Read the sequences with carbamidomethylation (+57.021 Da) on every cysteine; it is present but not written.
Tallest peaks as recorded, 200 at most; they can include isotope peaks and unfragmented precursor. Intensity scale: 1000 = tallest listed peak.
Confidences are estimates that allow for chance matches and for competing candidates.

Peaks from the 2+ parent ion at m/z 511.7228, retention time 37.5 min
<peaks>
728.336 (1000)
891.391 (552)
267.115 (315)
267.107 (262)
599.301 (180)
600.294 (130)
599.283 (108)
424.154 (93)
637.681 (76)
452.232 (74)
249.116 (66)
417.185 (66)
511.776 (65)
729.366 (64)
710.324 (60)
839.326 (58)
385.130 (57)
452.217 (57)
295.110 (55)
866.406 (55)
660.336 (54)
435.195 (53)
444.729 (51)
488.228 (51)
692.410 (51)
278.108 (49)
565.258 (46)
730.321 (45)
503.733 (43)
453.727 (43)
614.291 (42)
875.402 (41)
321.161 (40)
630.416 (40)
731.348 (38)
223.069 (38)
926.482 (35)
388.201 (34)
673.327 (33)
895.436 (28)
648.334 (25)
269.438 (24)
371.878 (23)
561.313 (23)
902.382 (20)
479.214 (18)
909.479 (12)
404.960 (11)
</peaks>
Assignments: 452.232 y3 | 599.301 y4 | 728.336 y5 | 891.391 y6 | 295.110 b2 | 424.154 b3 | 435.195 y3-NH3 | 710.324 y5-H2O | 267.115 a2
Proposed sequence: MYEFYNR
Estimated confidence: 0.95
Modified residues: none | Chemical formula: C47H63N11O13S | Theoretical neutral mass: 1021.4328 Da | Mass error: -1.7 ppm | Share of listed intensity explained: 54% | Taxon: Flavobacterium johnsoniae | Neutral mass: 1021.431 Da | Stretches of unproven order: Y5-R7

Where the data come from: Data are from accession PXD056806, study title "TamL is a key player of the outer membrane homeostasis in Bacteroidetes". The origin of the sample is Flavobacterium johnsoniae. The sample: medium: CYE medium. Digestion of the proteins employed trypsin. Data acquired on timsTOF Pro.